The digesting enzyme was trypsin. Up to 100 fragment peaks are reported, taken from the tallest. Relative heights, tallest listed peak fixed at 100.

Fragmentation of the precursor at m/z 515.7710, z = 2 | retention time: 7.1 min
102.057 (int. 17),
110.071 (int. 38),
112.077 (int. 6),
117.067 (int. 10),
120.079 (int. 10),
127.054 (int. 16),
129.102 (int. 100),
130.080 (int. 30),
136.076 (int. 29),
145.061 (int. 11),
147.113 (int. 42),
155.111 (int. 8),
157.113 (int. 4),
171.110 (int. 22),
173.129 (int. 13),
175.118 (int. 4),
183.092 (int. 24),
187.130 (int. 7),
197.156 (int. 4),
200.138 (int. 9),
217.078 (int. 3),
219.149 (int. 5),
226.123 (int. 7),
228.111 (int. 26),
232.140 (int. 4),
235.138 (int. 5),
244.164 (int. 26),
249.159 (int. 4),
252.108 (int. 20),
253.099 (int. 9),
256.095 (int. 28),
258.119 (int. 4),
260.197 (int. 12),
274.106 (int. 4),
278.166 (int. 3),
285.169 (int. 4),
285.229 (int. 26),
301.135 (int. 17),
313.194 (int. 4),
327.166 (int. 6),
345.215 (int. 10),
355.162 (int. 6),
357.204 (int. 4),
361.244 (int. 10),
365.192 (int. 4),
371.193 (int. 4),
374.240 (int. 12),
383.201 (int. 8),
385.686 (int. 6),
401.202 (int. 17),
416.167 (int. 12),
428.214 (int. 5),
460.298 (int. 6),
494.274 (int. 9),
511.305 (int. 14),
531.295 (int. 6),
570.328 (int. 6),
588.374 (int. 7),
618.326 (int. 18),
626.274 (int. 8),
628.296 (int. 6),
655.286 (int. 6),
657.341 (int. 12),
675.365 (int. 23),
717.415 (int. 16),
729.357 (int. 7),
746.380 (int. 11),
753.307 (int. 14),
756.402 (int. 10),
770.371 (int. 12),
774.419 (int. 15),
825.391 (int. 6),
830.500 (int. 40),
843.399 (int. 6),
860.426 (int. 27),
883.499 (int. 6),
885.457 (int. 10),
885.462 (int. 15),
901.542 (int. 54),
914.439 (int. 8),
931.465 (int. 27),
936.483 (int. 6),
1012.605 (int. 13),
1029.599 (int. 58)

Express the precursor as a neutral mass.
1029.527 Da, from (m/z − 1.00728) × 2.

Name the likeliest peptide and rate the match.
VANQSWTPK (high, 99%)

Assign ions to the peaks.
129.102	y1-H2O
147.113	y1
171.110	b2
244.164	y2
345.215	y3
531.295	y4
618.326	y5
729.357	y6-NH3
746.380	y6
843.399	y7-NH3
860.426	y7
914.439	y8-NH3
931.465	y8
Further peaks fit a co-eluting peptide: KALEQVTLK/2 at m/z 515.32, with b2 200.138, y2 260.197, y3 361.244, b5 570.328, y5 588.374, y6 717.415, y7 830.500, y8 901.542